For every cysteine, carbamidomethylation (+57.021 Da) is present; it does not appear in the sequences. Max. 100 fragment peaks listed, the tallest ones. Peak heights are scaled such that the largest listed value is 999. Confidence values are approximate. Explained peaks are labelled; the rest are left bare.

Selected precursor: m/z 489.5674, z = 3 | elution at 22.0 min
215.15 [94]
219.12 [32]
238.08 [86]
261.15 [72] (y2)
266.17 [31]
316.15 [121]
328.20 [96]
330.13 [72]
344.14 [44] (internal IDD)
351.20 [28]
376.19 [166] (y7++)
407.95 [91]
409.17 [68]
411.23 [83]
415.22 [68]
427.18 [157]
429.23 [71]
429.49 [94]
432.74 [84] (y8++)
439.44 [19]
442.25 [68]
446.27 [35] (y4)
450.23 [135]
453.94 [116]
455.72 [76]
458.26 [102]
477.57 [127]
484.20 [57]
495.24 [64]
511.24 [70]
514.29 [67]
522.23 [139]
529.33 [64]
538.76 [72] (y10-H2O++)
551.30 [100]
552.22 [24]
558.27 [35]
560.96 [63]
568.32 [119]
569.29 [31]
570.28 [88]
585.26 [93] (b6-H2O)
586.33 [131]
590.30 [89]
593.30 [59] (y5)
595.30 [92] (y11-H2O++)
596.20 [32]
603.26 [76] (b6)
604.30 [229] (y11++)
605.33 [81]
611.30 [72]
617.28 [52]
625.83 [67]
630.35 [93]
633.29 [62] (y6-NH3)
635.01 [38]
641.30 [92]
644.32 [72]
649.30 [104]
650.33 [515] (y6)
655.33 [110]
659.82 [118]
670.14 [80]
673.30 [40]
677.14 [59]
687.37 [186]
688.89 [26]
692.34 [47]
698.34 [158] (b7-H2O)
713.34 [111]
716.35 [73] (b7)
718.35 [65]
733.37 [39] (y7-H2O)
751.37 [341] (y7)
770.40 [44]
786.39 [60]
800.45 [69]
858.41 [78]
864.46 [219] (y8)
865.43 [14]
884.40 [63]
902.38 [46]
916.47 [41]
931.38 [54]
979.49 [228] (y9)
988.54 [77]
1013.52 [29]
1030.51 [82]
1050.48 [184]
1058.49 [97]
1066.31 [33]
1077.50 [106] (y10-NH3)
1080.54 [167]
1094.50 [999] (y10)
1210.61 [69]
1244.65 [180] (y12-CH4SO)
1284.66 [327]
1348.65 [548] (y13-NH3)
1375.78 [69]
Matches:
* TGTIDDLTGM[Oxidation]KGNK (high)
PTMs: oxidation on M10 | Elemental formula: C59H103N17O24S | Theoretical neutral mass: 1465.7083 Da | Error: -19.0 ppm | Intensity explained: 42%

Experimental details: Digestion was done with trypsin. The experiment used timsTOF Pro as its mass spectrometer.